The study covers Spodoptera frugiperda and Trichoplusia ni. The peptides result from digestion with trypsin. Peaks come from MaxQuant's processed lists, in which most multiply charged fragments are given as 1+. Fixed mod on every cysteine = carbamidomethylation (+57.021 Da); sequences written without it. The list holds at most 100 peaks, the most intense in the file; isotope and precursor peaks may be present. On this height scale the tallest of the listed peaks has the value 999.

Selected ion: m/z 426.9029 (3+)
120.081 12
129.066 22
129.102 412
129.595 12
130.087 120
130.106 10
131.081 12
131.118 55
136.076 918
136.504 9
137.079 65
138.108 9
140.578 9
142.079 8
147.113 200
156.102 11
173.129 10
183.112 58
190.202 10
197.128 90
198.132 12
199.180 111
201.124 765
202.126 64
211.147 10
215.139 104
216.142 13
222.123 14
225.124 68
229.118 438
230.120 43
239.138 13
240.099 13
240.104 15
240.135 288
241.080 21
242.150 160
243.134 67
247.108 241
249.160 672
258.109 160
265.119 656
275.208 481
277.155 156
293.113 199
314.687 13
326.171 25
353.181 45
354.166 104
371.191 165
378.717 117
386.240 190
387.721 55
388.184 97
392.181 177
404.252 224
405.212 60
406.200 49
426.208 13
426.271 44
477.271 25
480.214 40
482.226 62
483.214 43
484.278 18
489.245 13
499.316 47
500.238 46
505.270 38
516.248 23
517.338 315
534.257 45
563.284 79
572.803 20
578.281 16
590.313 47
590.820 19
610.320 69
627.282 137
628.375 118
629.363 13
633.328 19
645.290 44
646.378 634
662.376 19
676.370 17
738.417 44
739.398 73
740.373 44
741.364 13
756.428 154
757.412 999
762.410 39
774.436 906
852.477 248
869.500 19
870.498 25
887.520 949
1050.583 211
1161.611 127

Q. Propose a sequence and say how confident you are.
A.
#1 VEYLQEIEKK, 99%

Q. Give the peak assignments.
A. {"129.102": "y1-H2O", "129.595": "y2-NH3(2+)", "130.087": "y1-NH3", "130.106": "y1-H2O isotope", "136.076": "imm. Y", "137.079": "imm. Y isotope", "138.108": "y2(2+)", "147.113": "y1", "201.124": "a2", "202.126": "a2 isotope", "215.139": "internal EI-CO", "216.142": "internal EI-CO isotope", "225.124": "internal EI-H2O", "229.118": "b2", "230.120": "b2 isotope", "240.099": "internal QE-H2O", "242.150": "internal LQ", "243.134": "internal EI", "249.160": "internal YL-CO", "258.109": "internal QE", "265.119": "internal EY-CO", "275.208": "y2", "277.155": "internal YL", "293.113": "internal EY", "314.687": "y5-H2O(2+)", "353.181": "internal LQE-H2O", "371.191": "internal LQE", "378.717": "y6-H2O(2+)", "386.240": "y3-H2O", "387.721": "y6(2+)", "388.184": "internal EYL-H2O", "392.181": "b3", "404.252": "y3", "405.212": "internal YLQ", "406.200": "internal EYL", "477.271": "a4", "484.278": "internal LQEI", "500.238": "internal QEIE", "505.270": "b4", "517.338": "y4", "534.257": "internal EYLQ", "590.313": "y9(2+)", "590.820": "y9(2+) isotope", "633.328": "b5", "646.378": "y5", "756.428": "y6-H2O", "757.412": "y6-NH3", "774.436": "y6", "870.498": "y7-NH3", "887.520": "y7", "1050.583": "y8", "1161.611": "y9-H2O"}

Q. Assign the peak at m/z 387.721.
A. It is y6(2+) at m/z 387.721: the last 6 residues (QEIEKK), charge 2+.

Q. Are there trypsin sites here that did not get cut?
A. 1 (after K9).